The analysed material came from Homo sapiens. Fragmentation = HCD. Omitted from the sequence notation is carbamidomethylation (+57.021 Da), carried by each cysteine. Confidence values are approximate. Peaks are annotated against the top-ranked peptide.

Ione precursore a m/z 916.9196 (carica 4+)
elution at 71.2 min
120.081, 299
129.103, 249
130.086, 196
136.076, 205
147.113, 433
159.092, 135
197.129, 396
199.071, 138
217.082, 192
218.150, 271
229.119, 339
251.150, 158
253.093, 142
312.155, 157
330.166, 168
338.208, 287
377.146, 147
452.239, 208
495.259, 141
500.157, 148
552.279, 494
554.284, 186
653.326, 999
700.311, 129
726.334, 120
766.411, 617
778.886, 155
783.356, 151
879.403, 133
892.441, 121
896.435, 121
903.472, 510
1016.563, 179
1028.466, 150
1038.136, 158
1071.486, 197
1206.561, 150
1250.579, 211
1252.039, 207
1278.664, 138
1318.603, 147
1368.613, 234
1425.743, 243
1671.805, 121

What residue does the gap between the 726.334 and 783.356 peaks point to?
Measured gap 57.022 versus residue mass 57.021: a match to glycine (G).

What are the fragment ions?
653.326 -> y7, 766.411 -> y8, 903.472 -> y9, 552.279 -> y6, 147.113 -> y1, 197.129 -> a2, 229.119 -> int(LD), 120.081 -> immonium F, 338.208 -> b3, 218.150 -> y2, 129.103 -> y1-H2O, 1425.743 -> y13, 1368.613 -> b13, 452.239 -> y9++, 136.076 -> immonium Y, 1071.486 -> y30+++, 130.086 -> y1-NH3, 217.082 -> int(DT), 554.284 -> b5, 1016.563 -> y10, 330.166 -> int(LDT), 251.150 -> int(LH), 312.155 -> int(LDT-H2O), 778.886 -> y14++, 783.356 -> b8, 1028.466 -> y18++, 1206.561 -> y22++, 500.157 -> int(SCHD), 377.146 -> int(DGGF), 1318.603 -> y24++, 253.093 -> int(HD), 495.259 -> y5, 199.071 -> int(DT-H2O), 1278.664 -> y12, 879.403 -> y24+++, 1671.805 -> y15, 726.334 -> b7

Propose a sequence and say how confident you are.
- (pyro)-QLLDTDGGFVHSDGAISCHDMFDFLHLTGGGYAK - very high

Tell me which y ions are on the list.
y1, y2, y5, y6, y7, y8, y9, y10, y12, y13, y14, y15, y18, y22, y24 and y30.

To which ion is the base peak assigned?
It is y7 at m/z 653.326: the last 7 residues (TGGGYAK), charge 1+.

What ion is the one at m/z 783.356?
m/z 783.356 corresponds to b8, i.e. the first 8 residues (QLLDTDGG), charge 1+.

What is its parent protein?
Platelet-activating factor acetylhydrolase IB subunit alpha2 (PAFAH1B2, P68402), residues 171 to 204.